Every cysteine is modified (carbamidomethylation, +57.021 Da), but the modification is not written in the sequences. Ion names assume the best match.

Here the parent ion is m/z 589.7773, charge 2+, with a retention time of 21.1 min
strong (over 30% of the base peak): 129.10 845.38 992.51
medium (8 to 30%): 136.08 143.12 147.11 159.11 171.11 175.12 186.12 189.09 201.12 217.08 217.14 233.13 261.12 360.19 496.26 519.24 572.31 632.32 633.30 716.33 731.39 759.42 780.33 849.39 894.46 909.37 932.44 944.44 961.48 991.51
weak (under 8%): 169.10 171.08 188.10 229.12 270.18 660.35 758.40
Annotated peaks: y1 175.12, y6 780.33, y7 909.37, b2 171.11, b3 270.18, y6-CH4SO 716.33, y7-CH4SO 845.38, y8-CH4SO 944.44, a2 143.12
Best candidate: GLVEM(ox)TNNER (0.99)
Modified residues: oxidation on M5; Chemical formula: C46H79N15O19S; Matched intensity: 24%; Bonds covered: 4 of 9; Protein match: Pyruvate, phosphate dikinase (Ferpe_0884, H9UBV4); Location: 123-132; Precursor neutral mass: 1177.540 Da; Residues whose order the peaks leave open: G1-L2, M5-E9
Looks chimeric with: GKPYVIDQEK/2 at m/z 588.82, with y1 147.11, b2 186.12, y4 519.24, y5 632.32, y6 731.39, y7 894.46, y8 991.51

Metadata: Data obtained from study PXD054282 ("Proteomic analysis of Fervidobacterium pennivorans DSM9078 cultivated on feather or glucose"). Source organism: Fervidobacterium pennivorans DSM 9078. Conditions of this sample: strain: DSM 9078; genome: CP003260. Enzyme: trypsin. Instrument for these spectra: Orbitrap Exploris 480.